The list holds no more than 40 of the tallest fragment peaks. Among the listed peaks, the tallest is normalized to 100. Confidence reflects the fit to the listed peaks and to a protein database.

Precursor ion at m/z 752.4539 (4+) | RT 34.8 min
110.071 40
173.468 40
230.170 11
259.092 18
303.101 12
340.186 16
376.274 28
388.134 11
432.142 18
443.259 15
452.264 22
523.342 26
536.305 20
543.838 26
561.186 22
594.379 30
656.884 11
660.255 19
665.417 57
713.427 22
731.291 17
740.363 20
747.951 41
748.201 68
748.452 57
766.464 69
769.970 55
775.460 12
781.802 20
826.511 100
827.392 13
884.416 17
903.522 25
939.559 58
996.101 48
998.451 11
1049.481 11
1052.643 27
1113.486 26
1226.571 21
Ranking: {"[TMT6plex]-EIWAK[TMT6plex]PELILPELLHTAAFK[TMT6plex]": 0.99}
Chemical formula: C136[13C]12H235N28[15N]3O34; Calculated mass: 3005.7926 Da; Matched intensity: 72%; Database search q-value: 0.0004; Taxon: Chaetomium thermophilum; Residues whose order the peaks leave open: E1-K5, P6-E7, P11-E12
Matched peaks:
110.071 40 H immonium
173.468 40 none
230.170 11 tag ion
259.092 18 none
303.101 12 none
340.186 16 int. PEL
376.274 28 y1
388.134 11 none
432.142 18 none
443.259 15 y6-H2O++
452.264 22 y6++
523.342 26 y2
536.305 20 none
543.838 26 b5++
561.186 22 none
594.379 30 y3
656.884 11 b7++
660.255 19 none
665.417 57 y4
713.427 22 b8++
731.291 17 none
740.363 20 none
747.951 41 precursor-H2O++++
748.201 68 precursor-NH3++++
748.452 57 y5-H2O
766.464 69 y5
769.970 55 b9++
775.460 12 none
781.802 20 none
826.511 100 b10++
827.392 13 none
884.416 17 none
903.522 25 y6
939.559 58 b12++
996.101 48 b13++
998.451 11 none
1049.481 11 none
1052.643 27 b14++
1113.486 26 none
1226.571 21 none

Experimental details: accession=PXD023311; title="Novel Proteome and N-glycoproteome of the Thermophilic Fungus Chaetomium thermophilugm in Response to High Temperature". Species of origin: Thermochaetoides thermophila. The sample was digested using trypsin. Note that the data were acquired on Q Exactive Plus with HCD fragmentation.